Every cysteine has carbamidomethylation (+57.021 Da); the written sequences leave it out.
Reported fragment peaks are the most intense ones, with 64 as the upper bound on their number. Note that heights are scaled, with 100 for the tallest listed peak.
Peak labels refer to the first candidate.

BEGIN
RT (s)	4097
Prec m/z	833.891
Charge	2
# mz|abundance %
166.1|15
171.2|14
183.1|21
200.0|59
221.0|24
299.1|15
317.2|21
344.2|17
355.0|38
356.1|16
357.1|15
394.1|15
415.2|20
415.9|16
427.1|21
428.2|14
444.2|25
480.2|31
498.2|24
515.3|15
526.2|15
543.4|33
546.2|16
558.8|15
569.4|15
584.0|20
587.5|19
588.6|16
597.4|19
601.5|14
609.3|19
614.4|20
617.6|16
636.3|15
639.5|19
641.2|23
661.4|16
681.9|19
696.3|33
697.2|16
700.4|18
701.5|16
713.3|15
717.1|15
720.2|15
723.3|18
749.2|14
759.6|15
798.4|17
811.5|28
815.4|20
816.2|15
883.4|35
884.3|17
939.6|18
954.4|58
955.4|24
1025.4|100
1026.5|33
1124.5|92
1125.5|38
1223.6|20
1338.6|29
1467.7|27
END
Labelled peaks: {"183.1": "b2-NH3", "200.0": "b2", "317.2": "y3", "427.1": "b4-NH3", "444.2": "b4", "480.2": "y4", "515.3": "a5", "526.2": "b5-NH3", "543.4": "b5", "609.3": "y5", "696.3": "b7-NH3", "697.2": "b7-NH3 M+1", "713.3": "b7", "723.3": "y6", "798.4": "y14++", "883.4": "y7", "884.3": "y7 M+1", "954.4": "y8", "955.4": "y8 M+1", "1025.4": "y9", "1026.5": "y9 M+1", "1124.5": "y10", "1125.5": "y10 M+1", "1223.6": "y11", "1338.6": "y12", "1467.7": "y13"}
Peptide matches: {"AQEDVVAACNEYGIK": "99%"}
Bonds covered: 12 of 14; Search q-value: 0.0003; Protein's organism: Solanum lycopersicum; Observed mass: 1665.767 Da

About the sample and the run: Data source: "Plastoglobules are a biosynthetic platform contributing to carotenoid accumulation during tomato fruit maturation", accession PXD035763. Sample from Solanum lycopersicum. Plastoglobules were isolated from chloroplasts of mature green tomato fruit and chromoplasts of ripe red fruit. Their proteomes were compared to test whether chromoplast plastoglobules act as a carotenoid biosynthesis platform. Two independent biological replicates were analysed per plastid type. Sample details: strain: Micro-Tom; material: fruit plastoglobules. Protease used: trypsin. Acquisition instrument: Orbitrap Exploris 480. Fragment m/z values are accurate only to about 0.5.